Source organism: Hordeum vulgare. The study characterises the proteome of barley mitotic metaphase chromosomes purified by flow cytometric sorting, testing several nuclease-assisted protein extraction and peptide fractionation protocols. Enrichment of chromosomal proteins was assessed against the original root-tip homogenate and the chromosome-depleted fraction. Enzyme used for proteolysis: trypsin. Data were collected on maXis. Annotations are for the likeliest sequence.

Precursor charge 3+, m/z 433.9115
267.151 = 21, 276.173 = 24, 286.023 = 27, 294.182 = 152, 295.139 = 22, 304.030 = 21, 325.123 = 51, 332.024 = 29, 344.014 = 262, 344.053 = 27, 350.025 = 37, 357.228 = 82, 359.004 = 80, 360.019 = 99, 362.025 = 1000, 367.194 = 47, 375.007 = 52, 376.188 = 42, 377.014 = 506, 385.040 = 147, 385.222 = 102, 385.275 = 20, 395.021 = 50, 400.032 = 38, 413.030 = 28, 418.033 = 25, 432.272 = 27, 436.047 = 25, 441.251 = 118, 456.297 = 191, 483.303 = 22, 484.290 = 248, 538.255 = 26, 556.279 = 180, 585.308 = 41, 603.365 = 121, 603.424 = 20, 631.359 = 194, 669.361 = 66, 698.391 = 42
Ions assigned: 294.182 [y_2 +FK], 441.251 [y_3 +F], 556.279 [y_4 +D], 669.361 [y_5 +I], 385.222 [b_3 +VRE], 484.290 [b_4 +V], 631.359 [b_5 +F], 276.173 [y_2-H2O], 357.228 [a_3], 456.297 [a_4], 603.365 [a_5], 376.188 [int EVF]
Call: VREVFIDFFK
Reliability: very strong, 99%
Alternatives: none in contention
Mods: none
Monoisotopic mass: 1298.7023 Da
Mass error: +8.0 ppm
Intensity explained: 35%
Bond coverage: 6 of 9